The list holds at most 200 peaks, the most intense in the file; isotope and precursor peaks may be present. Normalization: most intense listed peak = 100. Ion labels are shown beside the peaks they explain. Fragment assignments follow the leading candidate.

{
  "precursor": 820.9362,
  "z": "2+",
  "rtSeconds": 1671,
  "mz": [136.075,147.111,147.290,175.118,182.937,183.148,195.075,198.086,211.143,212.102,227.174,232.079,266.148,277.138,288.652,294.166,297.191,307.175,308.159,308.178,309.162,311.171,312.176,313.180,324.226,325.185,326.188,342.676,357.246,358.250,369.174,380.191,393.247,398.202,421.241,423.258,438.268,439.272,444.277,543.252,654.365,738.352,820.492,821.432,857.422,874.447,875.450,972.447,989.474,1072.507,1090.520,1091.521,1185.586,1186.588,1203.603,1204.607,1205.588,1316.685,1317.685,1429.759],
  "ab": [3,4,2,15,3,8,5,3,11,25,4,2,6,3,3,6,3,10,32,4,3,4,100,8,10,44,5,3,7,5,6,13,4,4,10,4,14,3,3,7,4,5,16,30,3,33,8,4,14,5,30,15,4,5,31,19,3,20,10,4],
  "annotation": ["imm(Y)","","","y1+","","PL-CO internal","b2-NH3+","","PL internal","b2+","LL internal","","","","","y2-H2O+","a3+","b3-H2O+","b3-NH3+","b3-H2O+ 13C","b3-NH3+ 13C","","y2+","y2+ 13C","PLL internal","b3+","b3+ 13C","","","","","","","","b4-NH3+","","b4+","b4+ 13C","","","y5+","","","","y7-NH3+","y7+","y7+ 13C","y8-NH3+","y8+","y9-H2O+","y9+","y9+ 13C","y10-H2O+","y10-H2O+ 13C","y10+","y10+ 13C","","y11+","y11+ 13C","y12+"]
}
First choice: NPLLLTDGYKVDHR 99%
Molecular formula: C73H117N21O22
Mass error: -6.3 ppm
Explained intensity: 79%
Backbone bonds with an ion: 9 of 13
Species: Flavobacterium johnsoniae
Residues the ladder does not order: N1-P2, G8-Y9, K10-D12

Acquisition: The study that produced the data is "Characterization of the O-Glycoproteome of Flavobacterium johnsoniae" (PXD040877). Sample: Flavobacterium johnsoniae UW101. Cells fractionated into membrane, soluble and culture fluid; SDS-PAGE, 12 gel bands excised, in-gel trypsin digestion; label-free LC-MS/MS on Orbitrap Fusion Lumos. Conditions of this sample: strain: UW101; material: soluble fraction; extract: SDS-PAGE gel bands, trypsin digest. The peptides result from digestion with trypsin. Measurements were performed with Orbitrap Fusion Lumos as the instrument.